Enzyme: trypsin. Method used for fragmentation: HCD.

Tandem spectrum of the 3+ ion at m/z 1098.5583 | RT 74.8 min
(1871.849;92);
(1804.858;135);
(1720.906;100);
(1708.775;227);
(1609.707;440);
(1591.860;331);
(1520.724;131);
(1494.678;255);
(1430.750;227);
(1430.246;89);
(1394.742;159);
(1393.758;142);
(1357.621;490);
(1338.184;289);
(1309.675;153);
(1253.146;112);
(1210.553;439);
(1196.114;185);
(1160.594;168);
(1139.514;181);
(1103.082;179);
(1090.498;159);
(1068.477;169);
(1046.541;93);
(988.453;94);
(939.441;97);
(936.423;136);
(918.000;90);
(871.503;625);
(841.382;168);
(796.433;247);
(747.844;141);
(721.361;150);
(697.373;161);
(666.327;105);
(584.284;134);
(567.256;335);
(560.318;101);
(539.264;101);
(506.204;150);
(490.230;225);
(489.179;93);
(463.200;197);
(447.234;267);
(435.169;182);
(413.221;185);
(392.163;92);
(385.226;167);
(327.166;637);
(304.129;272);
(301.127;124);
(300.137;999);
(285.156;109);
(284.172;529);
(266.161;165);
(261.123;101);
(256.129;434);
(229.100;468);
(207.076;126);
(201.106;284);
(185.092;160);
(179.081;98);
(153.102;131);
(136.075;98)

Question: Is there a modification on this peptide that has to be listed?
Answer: Yes, the peptide is modified: carbamylation on the N-terminus.

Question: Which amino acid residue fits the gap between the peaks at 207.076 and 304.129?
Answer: The match is proline (P): gap 97.053, residue mass 97.053.

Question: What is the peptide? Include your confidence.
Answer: [+43.0058]-YPMALGNLADLEELEPTPGRPDPLTLYHK
Conf.: 0.99

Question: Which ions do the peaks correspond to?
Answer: 284.172: y2, 447.234: y3, 560.318: y4, 871.503: y7, 1393.758: y12, 1591.860: y14, 796.433: y14++, 1720.906: y15, 1046.541: y18++, 1103.082: y19++, 1160.594: y20++, 1196.114: y21++, 1309.675: y23++, 1338.184: y24++, 1430.246: y26++, 207.076: b1, 304.129: b2, 435.169: b3, 506.204: b4, 266.161: y2-H2O, 179.081: a1, 256.129: TPG internal, 285.156: LGN internal, 300.137: PMA internal, 413.221: PMAL internal, 584.284: PMALGN internal, 136.075: imm. Y, 1430.750: y26++ 13C